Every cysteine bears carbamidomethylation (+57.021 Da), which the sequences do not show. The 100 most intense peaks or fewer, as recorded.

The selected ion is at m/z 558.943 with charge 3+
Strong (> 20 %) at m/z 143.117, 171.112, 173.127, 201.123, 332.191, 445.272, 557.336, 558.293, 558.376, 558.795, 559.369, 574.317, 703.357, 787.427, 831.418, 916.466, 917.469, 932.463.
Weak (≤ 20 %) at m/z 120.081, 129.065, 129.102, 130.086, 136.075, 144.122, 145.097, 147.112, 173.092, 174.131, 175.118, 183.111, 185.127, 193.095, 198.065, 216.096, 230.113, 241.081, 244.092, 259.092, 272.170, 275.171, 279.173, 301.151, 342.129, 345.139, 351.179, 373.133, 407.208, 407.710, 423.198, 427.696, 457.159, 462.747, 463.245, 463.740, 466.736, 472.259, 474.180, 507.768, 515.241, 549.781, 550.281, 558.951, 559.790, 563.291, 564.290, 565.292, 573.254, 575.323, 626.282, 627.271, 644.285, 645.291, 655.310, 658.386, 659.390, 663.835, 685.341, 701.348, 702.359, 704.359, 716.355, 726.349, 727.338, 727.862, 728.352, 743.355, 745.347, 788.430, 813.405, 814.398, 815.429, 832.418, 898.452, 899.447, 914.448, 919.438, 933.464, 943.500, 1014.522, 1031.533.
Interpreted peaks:
y1 147.112
y3 275.171
y4 332.191
y5 445.272
y6 574.317
y7 703.357
y8 831.418
y9 932.463
y9++ 466.736
y10 1031.533
b2 171.112
b5 515.241
b6 644.285
b7 743.355
y1-H2O 129.102
y1-NH3 130.086
y2-NH3 201.123
y7-H2O 685.341
y8-H2O 813.405
y8-NH3 814.398
y8-H2O++ 407.208
y9-H2O 914.448
b6-H2O 626.282
a2 143.117
internal GA 129.065
internal TN 216.096
internal TQ 230.113
internal EE-H2O 241.081
internal NE 244.092
internal EE 259.092
internal TNE 345.139
internal NEE 373.133
internal TNEE 474.180
a2 13C 144.122
y8-H2O++ 13C 407.710
y6 13C 575.323
b6 13C 645.291
y7 13C 704.359
y8 13C 832.418
y9 13C 933.464
Match: AVTNEEVTQEELGGAK, probability 99%
Mods: none; Elemental formula: C69H115N19O29; Calculated mass: 1673.8108 Da; Explained intensity: 40%; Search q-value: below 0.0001

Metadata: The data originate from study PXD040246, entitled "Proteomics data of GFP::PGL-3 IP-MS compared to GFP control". The sample was taken from Caenorhabditis elegans. The sample: material: embryos; treatment: heat stress (26 °C); extract: GFP-Trap immunoprecipitation. The proteins were cleaved with trypsin. The mass spectrometer used was Orbitrap Exploris 480, with HCD as the fragmentation method.